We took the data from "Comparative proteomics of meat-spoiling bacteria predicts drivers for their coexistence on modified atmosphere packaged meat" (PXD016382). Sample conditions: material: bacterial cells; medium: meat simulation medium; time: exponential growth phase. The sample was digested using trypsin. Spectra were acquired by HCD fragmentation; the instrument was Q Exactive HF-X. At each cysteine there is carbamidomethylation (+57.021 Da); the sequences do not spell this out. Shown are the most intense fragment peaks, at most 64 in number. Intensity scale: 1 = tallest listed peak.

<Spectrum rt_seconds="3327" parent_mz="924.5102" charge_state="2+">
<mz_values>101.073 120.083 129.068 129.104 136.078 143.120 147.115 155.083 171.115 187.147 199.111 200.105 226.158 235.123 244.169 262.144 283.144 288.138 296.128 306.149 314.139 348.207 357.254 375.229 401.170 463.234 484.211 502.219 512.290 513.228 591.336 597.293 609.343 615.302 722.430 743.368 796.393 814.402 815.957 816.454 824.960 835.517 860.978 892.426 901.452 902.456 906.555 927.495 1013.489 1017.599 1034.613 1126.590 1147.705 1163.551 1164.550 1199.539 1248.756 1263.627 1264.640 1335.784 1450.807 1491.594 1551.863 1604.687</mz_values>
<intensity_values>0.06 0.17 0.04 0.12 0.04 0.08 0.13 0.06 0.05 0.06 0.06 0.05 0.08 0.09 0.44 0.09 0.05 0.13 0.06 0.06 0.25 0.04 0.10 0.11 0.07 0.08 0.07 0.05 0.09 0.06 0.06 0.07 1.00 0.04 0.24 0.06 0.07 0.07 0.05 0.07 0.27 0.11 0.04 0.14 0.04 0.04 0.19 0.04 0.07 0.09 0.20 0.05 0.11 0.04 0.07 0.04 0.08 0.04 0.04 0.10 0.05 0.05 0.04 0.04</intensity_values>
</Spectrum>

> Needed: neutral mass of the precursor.
1847.006 Da, i.e. (m/z − 1.00728) × 2.

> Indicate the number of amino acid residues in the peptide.
The peptide has 18 residues.

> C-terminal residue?
Lysine, symbol K.

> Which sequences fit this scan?
AGAPTDSTIQALLPHLDK
How sure: firm, 99%
Runners-up: none close

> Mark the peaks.
y1 = 147.12 | y2 = 262.14 | y3 = 375.23 | y4 = 512.29 | y5 = 609.34 | y6 = 722.43 | y7 = 835.52 | y8 = 906.56 | y9 = 1034.61 | y10 = 1147.71 | y11 = 1248.76 | y12 = 1335.78 | y13 = 1450.81 | y14 = 1551.86 | y15++ = 824.96 | b2 = 129.07 | b3 = 200.11 | b9 = 814.40 | b12 = 1126.59 | y1-H2O = 129.10 | y5-H2O = 591.34 | y15-H2O++ = 815.96 | y15-NH3++ = 816.45 | b9-H2O = 796.39 | a2 = 101.07 | internal PT-CO = 171.12 | internal PT = 199.11 | internal PH = 235.12 | internal PTD-H2O = 296.13 | internal PTD = 314.14 | internal LPH = 348.21 | internal PTDS = 401.17 | internal PHLD = 463.23 | internal PTDST = 502.22
Likely interfering peptide: GTFMM[Oxidation]VFDHYEDLPK, charge 2, m/z 923.42; its peaks: y2 = 244.17 | b3 = 306.15 | y3 = 357.25 | y7 = 901.45 | y9 = 1163.55